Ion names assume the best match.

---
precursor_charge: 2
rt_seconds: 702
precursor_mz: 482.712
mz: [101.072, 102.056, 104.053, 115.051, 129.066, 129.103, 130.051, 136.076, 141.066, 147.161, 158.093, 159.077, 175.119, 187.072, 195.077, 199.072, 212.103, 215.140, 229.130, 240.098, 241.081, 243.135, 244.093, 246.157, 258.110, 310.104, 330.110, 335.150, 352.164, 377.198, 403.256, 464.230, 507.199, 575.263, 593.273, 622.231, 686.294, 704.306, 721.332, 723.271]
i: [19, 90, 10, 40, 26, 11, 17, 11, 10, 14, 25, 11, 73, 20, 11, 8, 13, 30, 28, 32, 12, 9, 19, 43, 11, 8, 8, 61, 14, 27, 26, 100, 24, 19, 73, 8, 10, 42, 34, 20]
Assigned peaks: 101.072 immonium Q, 102.056 immonium E, 104.053 immonium M, 115.051 b(2), 158.093 y(1)-NH3, 159.077 int. GE-CO, 175.119 y(1), 187.072 int. GE, 229.130 y(2)-NH3, 240.098 int. EQ-H2O, 244.093 b(3), 246.157 y(2), 258.110 int. EQ, 352.164 y(6)-H2O++, 377.198 y(3), 464.230 y(4), 575.263 y(5)-H2O, 593.273 y(5), 704.306 y(6)-NH3, 721.332 y(6)
Peptide candidates:
1. GGEQESMAR [99%]
Formula: C36H61N13O16S | Explained intensity: 68% | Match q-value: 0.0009 | Protein: Signal recognition particle 54 kDa protein (Srp54k, Q8T3P8)

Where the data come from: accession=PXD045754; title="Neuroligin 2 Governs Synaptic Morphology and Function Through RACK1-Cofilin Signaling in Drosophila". The sample was sourced from Drosophila melanogaster. Experimental condition: extract: affinity pull-down. Proteins were cut into peptides with trypsin. The peptide ions were fragmented by HCD; the mass spectrometer was Q Exactive.